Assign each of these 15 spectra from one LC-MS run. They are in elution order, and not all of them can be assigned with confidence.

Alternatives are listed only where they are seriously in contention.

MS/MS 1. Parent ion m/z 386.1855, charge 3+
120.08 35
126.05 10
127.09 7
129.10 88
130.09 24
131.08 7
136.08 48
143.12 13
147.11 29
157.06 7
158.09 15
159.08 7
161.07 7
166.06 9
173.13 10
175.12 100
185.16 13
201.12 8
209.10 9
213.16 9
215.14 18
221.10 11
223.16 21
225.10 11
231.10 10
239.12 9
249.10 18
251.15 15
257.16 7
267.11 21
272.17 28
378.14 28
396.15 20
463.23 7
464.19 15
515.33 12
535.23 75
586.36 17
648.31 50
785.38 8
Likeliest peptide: LEEHIAC[Carbamidomethyl]ER
Estimated confidence: 0.95
Peak annotations:
120.08 35 ?
126.05 10 ?
127.09 7 ?
129.10 88 ?
130.09 24 ?
131.08 7 ?
136.08 48 ?
143.12 13 ?
147.11 29 ?
157.06 7 ?
158.09 15 y1-NH3
159.08 7 ?
161.07 7 ?
166.06 9 ?
173.13 10 ?
175.12 100 y1
185.16 13 ?
201.12 8 ?
209.10 9 ?
213.16 9 ?
215.14 18 a2
221.10 11 ?
223.16 21 ?
225.10 11 ?
231.10 10 ?
239.12 9 ?
249.10 18 ?
251.15 15 ?
257.16 7 ?
267.11 21 ?
272.17 28 ?
378.14 28 int EEH-H2O
396.15 20 int EEH
463.23 7 ?
464.19 15 y3
515.33 12 ?
535.23 75 y4
586.36 17 ?
648.31 50 y5
785.38 8 y6

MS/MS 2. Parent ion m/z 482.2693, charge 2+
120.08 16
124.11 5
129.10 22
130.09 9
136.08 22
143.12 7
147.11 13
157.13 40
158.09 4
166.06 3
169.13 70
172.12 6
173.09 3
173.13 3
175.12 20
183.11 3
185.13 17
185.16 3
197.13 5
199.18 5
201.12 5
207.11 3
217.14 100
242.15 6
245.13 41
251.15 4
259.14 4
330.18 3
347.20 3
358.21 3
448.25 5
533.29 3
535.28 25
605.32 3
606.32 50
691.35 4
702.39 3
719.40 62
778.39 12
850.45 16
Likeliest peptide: IMIASTATR
Estimated confidence: 0.99
Peak annotations:
120.08 16 ?
124.11 5 ?
129.10 22 ?
130.09 9 ?
136.08 22 ?
143.12 7 ?
147.11 13 ?
157.13 40 int IA-CO
158.09 4 y1-NH3
166.06 3 ?
169.13 70 ?
172.12 6 ?
173.09 3 int TA
173.13 3 ?
175.12 20 y1
183.11 3 ?
185.13 17 int IA
185.16 3 ?
197.13 5 ?
199.18 5 ?
201.12 5 ?
207.11 3 ?
217.14 100 a2
242.15 6 ?
245.13 41 b2
251.15 4 ?
259.14 4 y2-NH3
330.18 3 y3-NH3
347.20 3 y3
358.21 3 b3
448.25 5 y4
533.29 3 ?
535.28 25 y5
605.32 3 ?
606.32 50 y6
691.35 4 ?
702.39 3 ?
719.40 62 y7
778.39 12 ?
850.45 16 y8

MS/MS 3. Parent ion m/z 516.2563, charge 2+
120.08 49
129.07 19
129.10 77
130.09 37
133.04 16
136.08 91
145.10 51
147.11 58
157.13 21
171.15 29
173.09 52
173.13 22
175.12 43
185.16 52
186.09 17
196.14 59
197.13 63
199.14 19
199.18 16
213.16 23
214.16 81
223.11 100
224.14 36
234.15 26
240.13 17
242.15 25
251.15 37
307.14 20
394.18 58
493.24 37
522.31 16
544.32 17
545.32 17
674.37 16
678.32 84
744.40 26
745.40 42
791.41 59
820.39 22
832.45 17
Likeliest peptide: SYQLYTEK
Estimated confidence: 0.25
Lower-ranked matches: none of these, probability 0.75
Peak annotations:
120.08 49 ?
129.07 19 ?
129.10 77 y1-H2O
130.09 37 y1-NH3
133.04 16 ?
136.08 91 imm(Y)
145.10 51 ?
147.11 58 y1
157.13 21 ?
171.15 29 ?
173.09 52 ?
173.13 22 ?
175.12 43 ?
185.16 52 ?
186.09 17 ?
196.14 59 ?
197.13 63 ?
199.14 19 ?
199.18 16 ?
213.16 23 ?
214.16 81 ?
223.11 100 a2
224.14 36 ?
234.15 26 ?
240.13 17 ?
242.15 25 ?
251.15 37 ?
307.14 20 ?
394.18 58 ?
493.24 37 ?
522.31 16 ?
544.32 17 ?
545.32 17 ?
674.37 16 ?
678.32 84 ?
744.40 26 ?
745.40 42 ?
791.41 59 ?
820.39 22 ?
832.45 17 ?
Probable second peptide in the scan: QLLGQVC[Carbamidomethyl]SK (2+, m/z 516.78): y2 234.15, b2 242.15, y3 394.18, y4 493.24, y6 678.32, y7 791.41

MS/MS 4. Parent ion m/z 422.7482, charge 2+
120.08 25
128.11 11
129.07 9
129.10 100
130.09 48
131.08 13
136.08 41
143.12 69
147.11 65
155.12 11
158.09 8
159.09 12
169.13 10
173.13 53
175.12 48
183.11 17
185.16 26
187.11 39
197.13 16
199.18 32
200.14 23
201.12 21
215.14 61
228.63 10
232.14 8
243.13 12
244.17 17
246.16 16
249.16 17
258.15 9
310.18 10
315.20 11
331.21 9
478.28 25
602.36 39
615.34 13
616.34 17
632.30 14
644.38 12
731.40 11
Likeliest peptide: LESGIIGR
Estimated confidence: 0.60
Lower-ranked matches: none of these, probability 0.40
Peak annotations:
120.08 25 ?
128.11 11 ?
129.07 9 ?
129.10 100 ?
130.09 48 ?
131.08 13 ?
136.08 41 ?
143.12 69 ?
147.11 65 ?
155.12 11 ?
158.09 8 y1-NH3
159.09 12 ?
169.13 10 ?
173.13 53 ?
175.12 48 y1
183.11 17 ?
185.16 26 ?
187.11 39 ?
197.13 16 ?
199.18 32 ?
200.14 23 ?
201.12 21 ?
215.14 61 a2
228.63 10 ?
232.14 8 y2
243.13 12 b2
244.17 17 ?
246.16 16 ?
249.16 17 ?
258.15 9 ?
310.18 10 ?
315.20 11 ?
331.21 9 ?
478.28 25 ?
602.36 39 y6
615.34 13 ?
616.34 17 ?
632.30 14 ?
644.38 12 ?
731.40 11 y7

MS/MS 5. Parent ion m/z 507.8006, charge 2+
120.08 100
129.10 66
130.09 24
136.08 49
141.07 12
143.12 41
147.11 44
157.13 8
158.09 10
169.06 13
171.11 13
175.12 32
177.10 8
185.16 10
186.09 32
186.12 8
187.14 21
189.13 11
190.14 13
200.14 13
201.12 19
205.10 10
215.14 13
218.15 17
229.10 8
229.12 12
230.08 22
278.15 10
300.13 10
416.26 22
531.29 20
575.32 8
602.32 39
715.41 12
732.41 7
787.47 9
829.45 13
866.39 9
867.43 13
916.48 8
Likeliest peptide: GLNQSIAIAK
Estimated confidence: 0.60
Lower-ranked matches: none of these, probability 0.40
Peak annotations:
120.08 100 ?
129.10 66 y1-H2O
130.09 24 y1-NH3
136.08 49 ?
141.07 12 ?
143.12 41 a2
147.11 44 y1
157.13 8 ?
158.09 10 ?
169.06 13 ?
171.11 13 b2
175.12 32 ?
177.10 8 ?
185.16 10 ?
186.09 32 ?
186.12 8 ?
187.14 21 ?
189.13 11 ?
190.14 13 ?
200.14 13 y2-H2O
201.12 19 y2-NH3
205.10 10 ?
215.14 13 ?
218.15 17 y2
229.10 8 ?
229.12 12 ?
230.08 22 ?
278.15 10 ?
300.13 10 ?
416.26 22 ?
531.29 20 ?
575.32 8 ?
602.32 39 ?
715.41 12 ?
732.41 7 ?
787.47 9 ?
829.45 13 ?
866.39 9 ?
867.43 13 ?
916.48 8 ?

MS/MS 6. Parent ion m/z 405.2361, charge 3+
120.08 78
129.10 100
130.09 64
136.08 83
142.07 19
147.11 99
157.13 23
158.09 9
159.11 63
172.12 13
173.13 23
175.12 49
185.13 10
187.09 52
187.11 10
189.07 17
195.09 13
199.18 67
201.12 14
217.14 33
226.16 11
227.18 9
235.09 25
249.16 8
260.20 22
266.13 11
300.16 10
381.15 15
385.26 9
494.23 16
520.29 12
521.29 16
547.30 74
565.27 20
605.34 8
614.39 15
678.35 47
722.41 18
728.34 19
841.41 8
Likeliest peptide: GLEQHIIYLK
Estimated confidence: 0.85
Lower-ranked matches: none of these, probability 0.15
Peak annotations:
120.08 78 ?
129.10 100 y1-H2O
130.09 64 y1-NH3
136.08 83 imm(Y)
142.07 19 ?
147.11 99 y1
157.13 23 ?
158.09 9 ?
159.11 63 ?
172.12 13 ?
173.13 23 ?
175.12 49 ?
185.13 10 ?
187.09 52 ?
187.11 10 ?
189.07 17 ?
195.09 13 ?
199.18 67 ?
201.12 14 ?
217.14 33 ?
226.16 11 ?
227.18 9 ?
235.09 25 ?
249.16 8 ?
260.20 22 y2
266.13 11 ?
300.16 10 b3
381.15 15 ?
385.26 9 ?
494.23 16 ?
520.29 12 ?
521.29 16 ?
547.30 74 ?
565.27 20 b5
605.34 8 ?
614.39 15 ?
678.35 47 ?
722.41 18 ?
728.34 19 ?
841.41 8 ?

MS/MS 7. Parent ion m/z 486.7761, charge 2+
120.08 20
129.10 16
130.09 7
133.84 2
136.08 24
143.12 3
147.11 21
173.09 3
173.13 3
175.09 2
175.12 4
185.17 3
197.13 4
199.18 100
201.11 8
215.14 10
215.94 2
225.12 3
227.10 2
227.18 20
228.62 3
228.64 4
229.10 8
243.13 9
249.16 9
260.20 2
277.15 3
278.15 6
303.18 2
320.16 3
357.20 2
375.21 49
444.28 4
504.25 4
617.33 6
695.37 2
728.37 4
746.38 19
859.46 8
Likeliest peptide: IIELEPMK
Estimated confidence: 0.99
Peak annotations:
120.08 20 ?
129.10 16 y1-H2O
130.09 7 y1-NH3
133.84 2 ?
136.08 24 ?
143.12 3 ?
147.11 21 y1
173.09 3 ?
173.13 3 ?
175.09 2 ?
175.12 4 ?
185.17 3 ?
197.13 4 ?
199.18 100 a2
201.11 8 int PM-CO
215.14 10 int IE-CO
215.94 2 ?
225.12 3 int IE-H2O
227.10 2 int EP
227.18 20 b2
228.62 3 ?
228.64 4 ?
229.10 8 int PM
243.13 9 int IE
249.16 9 ?
260.20 2 ?
277.15 3 ?
278.15 6 y2
303.18 2 ?
320.16 3 ?
357.20 2 y3-H2O
375.21 49 y3
444.28 4 ?
504.25 4 y4
617.33 6 y5
695.37 2 ?
728.37 4 y6-H2O
746.38 19 y6
859.46 8 y7

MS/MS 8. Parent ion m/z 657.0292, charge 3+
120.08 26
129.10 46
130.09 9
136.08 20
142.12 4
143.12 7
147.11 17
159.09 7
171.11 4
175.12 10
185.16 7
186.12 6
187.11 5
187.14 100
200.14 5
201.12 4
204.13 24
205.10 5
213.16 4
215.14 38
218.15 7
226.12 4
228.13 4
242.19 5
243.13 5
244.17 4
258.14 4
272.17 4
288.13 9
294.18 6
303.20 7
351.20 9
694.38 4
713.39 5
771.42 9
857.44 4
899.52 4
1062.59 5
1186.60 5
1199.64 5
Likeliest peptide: TIVSGIAQHYKPEELVGK
Estimated confidence: 0.90
Peak annotations:
120.08 26 ?
129.10 46 y1-H2O
130.09 9 y1-NH3
136.08 20 imm(Y)
142.12 4 ?
143.12 7 int GI-CO
147.11 17 y1
159.09 7 ?
171.11 4 int GI
175.12 10 ?
185.16 7 int IV-CO
186.12 6 y2-H2O
187.11 5 y2-NH3
187.14 100 a2
200.14 5 ?
201.12 4 ?
204.13 24 y2
205.10 5 ?
213.16 4 int IV
215.14 38 b2
218.15 7 ?
226.12 4 ?
228.13 4 ?
242.19 5 ?
243.13 5 int EL
244.17 4 ?
258.14 4 int SGI
272.17 4 ?
288.13 9 ?
294.18 6 ?
303.20 7 y3
351.20 9 ?
694.38 4 ?
713.39 5 ?
771.42 9 y7
857.44 4 ?
899.52 4 y8
1062.59 5 y9
1186.60 5 ?
1199.64 5 y10

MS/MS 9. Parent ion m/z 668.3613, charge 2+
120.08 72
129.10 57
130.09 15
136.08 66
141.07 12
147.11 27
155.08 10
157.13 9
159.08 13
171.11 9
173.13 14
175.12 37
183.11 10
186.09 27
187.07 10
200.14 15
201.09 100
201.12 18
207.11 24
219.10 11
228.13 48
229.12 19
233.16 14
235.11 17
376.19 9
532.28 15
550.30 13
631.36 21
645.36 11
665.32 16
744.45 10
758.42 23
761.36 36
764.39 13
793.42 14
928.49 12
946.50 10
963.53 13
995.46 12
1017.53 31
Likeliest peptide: YAETLLINAEAK
Estimated confidence: 0.75
Lower-ranked matches: none of these, probability 0.25
Peak annotations:
120.08 72 ?
129.10 57 y1-H2O
130.09 15 y1-NH3
136.08 66 imm(Y)
141.07 12 ?
147.11 27 y1
155.08 10 ?
157.13 9 ?
159.08 13 ?
171.11 9 ?
173.13 14 ?
175.12 37 ?
183.11 10 ?
186.09 27 ?
187.07 10 ?
200.14 15 y2-H2O
201.09 100 ?
201.12 18 y2-NH3
207.11 24 a2
219.10 11 ?
228.13 48 ?
229.12 19 ?
233.16 14 ?
235.11 17 b2
376.19 9 ?
532.28 15 y5
550.30 13 ?
631.36 21 ?
645.36 11 y6
665.32 16 ?
744.45 10 ?
758.42 23 ?
761.36 36 ?
764.39 13 ?
793.42 14 ?
928.49 12 ?
946.50 10 ?
963.53 13 ?
995.46 12 ?
1017.53 31 ?

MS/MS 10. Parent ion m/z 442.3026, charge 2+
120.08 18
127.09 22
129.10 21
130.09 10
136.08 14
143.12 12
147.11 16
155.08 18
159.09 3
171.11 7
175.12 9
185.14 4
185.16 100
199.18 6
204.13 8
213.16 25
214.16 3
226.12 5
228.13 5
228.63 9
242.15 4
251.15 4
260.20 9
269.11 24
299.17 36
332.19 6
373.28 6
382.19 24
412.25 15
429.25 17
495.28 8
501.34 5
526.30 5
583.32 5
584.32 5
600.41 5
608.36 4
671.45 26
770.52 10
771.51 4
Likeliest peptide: IVAVQLLK
Estimated confidence: 0.98
Peak annotations:
120.08 18 ?
127.09 22 ?
129.10 21 y1-H2O
130.09 10 y1-NH3
136.08 14 ?
143.12 12 ?
147.11 16 y1
155.08 18 ?
159.09 3 ?
171.11 7 ?
175.12 9 ?
185.14 4 ?
185.16 100 a2
199.18 6 ?
204.13 8 ?
213.16 25 b2
214.16 3 ?
226.12 5 ?
228.13 5 ?
228.63 9 ?
242.15 4 ?
251.15 4 ?
260.20 9 y2
269.11 24 ?
299.17 36 int AVQ
332.19 6 ?
373.28 6 y3
382.19 24 ?
412.25 15 int AVQL
429.25 17 ?
495.28 8 ?
501.34 5 y4
526.30 5 ?
583.32 5 ?
584.32 5 ?
600.41 5 y5
608.36 4 ?
671.45 26 y6
770.52 10 y7
771.51 4 ?
Probable second peptide in the scan: MHILLMGPPGAGK (3+, m/z 441.24): y2 204.13, b2 269.11, y4 332.19, b3 382.19, y5 429.25, b4 495.28, y6 526.30, y7 583.32, b5 608.36

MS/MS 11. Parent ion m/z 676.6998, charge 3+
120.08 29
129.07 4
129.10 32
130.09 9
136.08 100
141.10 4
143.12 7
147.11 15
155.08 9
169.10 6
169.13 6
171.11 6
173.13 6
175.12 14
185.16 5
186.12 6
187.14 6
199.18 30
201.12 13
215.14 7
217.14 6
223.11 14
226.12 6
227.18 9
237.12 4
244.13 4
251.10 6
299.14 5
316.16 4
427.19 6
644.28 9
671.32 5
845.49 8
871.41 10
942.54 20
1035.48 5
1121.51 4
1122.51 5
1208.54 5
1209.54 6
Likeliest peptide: VSGVFVAPGSGQPGSSGAVVIR
Estimated confidence: 0.60
Lower-ranked matches: none of these, probability 0.40
Peak annotations:
120.08 29 imm(F)
129.07 4 ?
129.10 32 ?
130.09 9 ?
136.08 100 ?
141.10 4 ?
143.12 7 ?
147.11 15 ?
155.08 9 ?
169.10 6 b2-H2O
169.13 6 ?
171.11 6 ?
173.13 6 ?
175.12 14 y1
185.16 5 ?
186.12 6 ?
187.14 6 ?
199.18 30 ?
201.12 13 ?
215.14 7 ?
217.14 6 ?
223.11 14 ?
226.12 6 b3-H2O
227.18 9 ?
237.12 4 ?
244.13 4 b3
251.10 6 ?
299.14 5 ?
316.16 4 ?
427.19 6 ?
644.28 9 ?
671.32 5 ?
845.49 8 y9
871.41 10 ?
942.54 20 y10
1035.48 5 ?
1121.51 4 ?
1122.51 5 ?
1208.54 5 ?
1209.54 6 ?
Probable second peptide in the scan: LLSSGKDYLTSYYSSYGGIHDNMK (4+, m/z 675.57): y1 147.11, b2 227.18, y5 644.28, y8 871.41, y10 1121.51, y11 1208.54

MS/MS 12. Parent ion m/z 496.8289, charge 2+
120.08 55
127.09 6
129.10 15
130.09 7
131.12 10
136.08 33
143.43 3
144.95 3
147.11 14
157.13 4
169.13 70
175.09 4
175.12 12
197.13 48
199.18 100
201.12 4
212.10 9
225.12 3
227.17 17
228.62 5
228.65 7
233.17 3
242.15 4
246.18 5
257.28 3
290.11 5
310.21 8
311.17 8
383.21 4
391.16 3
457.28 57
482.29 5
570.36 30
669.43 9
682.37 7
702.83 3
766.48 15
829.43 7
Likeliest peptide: IIPVIPNVK
Estimated confidence: 0.95
Peak annotations:
120.08 55 ?
127.09 6 ?
129.10 15 y1-H2O
130.09 7 y1-NH3
131.12 10 ?
136.08 33 ?
143.43 3 ?
144.95 3 ?
147.11 14 y1
157.13 4 ?
169.13 70 int PV-CO
175.09 4 ?
175.12 12 ?
197.13 48 int PV
199.18 100 a2
201.12 4 ?
212.10 9 int PN
225.12 3 ?
227.17 17 b2
228.62 5 ?
228.65 7 ?
233.17 3 ?
242.15 4 ?
246.18 5 y2
257.28 3 ?
290.11 5 ?
310.21 8 int IPV
311.17 8 int PNV
383.21 4 ?
391.16 3 ?
457.28 57 y4
482.29 5 ?
570.36 30 y5
669.43 9 y6
682.37 7 ?
702.83 3 ?
766.48 15 y7
829.43 7 ?

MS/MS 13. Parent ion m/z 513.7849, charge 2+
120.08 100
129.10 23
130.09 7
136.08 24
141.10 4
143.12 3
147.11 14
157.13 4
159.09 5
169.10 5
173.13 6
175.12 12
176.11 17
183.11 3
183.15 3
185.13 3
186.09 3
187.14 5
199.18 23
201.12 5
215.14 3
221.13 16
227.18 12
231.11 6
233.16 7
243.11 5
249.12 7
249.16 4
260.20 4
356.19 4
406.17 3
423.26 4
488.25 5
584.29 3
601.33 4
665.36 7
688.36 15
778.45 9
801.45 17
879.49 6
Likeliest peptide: FTLNQYLK
Estimated confidence: 0.95
Peak annotations:
120.08 100 imm(F)
129.10 23 y1-H2O
130.09 7 y1-NH3
136.08 24 imm(Y)
141.10 4 ?
143.12 3 ?
147.11 14 y1
157.13 4 ?
159.09 5 ?
169.10 5 ?
173.13 6 ?
175.12 12 ?
176.11 17 ?
183.11 3 ?
183.15 3 ?
185.13 3 ?
186.09 3 ?
187.14 5 int TL-CO
199.18 23 ?
201.12 5 ?
215.14 3 int TL
221.13 16 a2
227.18 12 ?
231.11 6 b2-H2O
233.16 7 ?
243.11 5 int NQ
249.12 7 b2
249.16 4 ?
260.20 4 y2
356.19 4 int LNQ
406.17 3 int NQY
423.26 4 y3
488.25 5 ?
584.29 3 ?
601.33 4 ?
665.36 7 y5
688.36 15 ?
778.45 9 y6
801.45 17 ?
879.49 6 y7

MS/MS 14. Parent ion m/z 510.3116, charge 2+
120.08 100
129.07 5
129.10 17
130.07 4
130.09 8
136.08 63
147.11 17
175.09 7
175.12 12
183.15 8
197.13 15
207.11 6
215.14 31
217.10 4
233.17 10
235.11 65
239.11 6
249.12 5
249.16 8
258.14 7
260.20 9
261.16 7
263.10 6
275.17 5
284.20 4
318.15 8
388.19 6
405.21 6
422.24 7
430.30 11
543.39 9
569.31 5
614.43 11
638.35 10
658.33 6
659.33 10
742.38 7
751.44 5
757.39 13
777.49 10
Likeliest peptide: EIYAIGILK
Estimated confidence: 0.95
Peak annotations:
120.08 100 ?
129.07 5 ?
129.10 17 y1-H2O
130.07 4 ?
130.09 8 y1-NH3
136.08 63 imm(Y)
147.11 17 y1
175.09 7 ?
175.12 12 ?
183.15 8 ?
197.13 15 ?
207.11 6 ?
215.14 31 a2
217.10 4 ?
233.17 10 ?
235.11 65 ?
239.11 6 ?
249.12 5 ?
249.16 8 ?
258.14 7 ?
260.20 9 y2
261.16 7 ?
263.10 6 ?
275.17 5 ?
284.20 4 int IGI
318.15 8 ?
388.19 6 b3-H2O
405.21 6 int YAIG
422.24 7 ?
430.30 11 y4
543.39 9 y5
569.31 5 ?
614.43 11 y6
638.35 10 ?
658.33 6 ?
659.33 10 ?
742.38 7 ?
751.44 5 ?
757.39 13 ?
777.49 10 y7

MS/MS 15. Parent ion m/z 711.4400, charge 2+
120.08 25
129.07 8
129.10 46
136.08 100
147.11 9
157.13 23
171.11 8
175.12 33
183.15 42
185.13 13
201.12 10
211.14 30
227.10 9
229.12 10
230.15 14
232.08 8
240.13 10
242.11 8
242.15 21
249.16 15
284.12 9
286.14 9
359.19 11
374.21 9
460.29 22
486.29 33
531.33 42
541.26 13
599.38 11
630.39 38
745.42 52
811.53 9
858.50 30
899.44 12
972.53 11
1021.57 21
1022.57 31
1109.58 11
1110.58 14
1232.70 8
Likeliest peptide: AIGAQGILVLPIEK
Estimated confidence: 0.85
Lower-ranked matches: none of these, probability 0.15
Peak annotations:
120.08 25 ?
129.07 8 ?
129.10 46 y1-H2O
136.08 100 ?
147.11 9 y1
157.13 23 a2
171.11 8 ?
175.12 33 ?
183.15 42 ?
185.13 13 b2
201.12 10 ?
211.14 30 ?
227.10 9 ?
229.12 10 ?
230.15 14 ?
232.08 8 ?
240.13 10 ?
242.11 8 ?
242.15 21 b3
249.16 15 ?
284.12 9 ?
286.14 9 ?
359.19 11 ?
374.21 9 ?
460.29 22 ?
486.29 33 y4
531.33 42 ?
541.26 13 ?
599.38 11 y5
630.39 38 ?
745.42 52 ?
811.53 9 y7
858.50 30 ?
899.44 12 ?
972.53 11 ?
1021.57 21 ?
1022.57 31 ?
1109.58 11 ?
1110.58 14 ?
1232.70 8 ?

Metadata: Proteins were cut into peptides with trypsin. MS2 spectra: HCD, acquired on Q Exactive HF.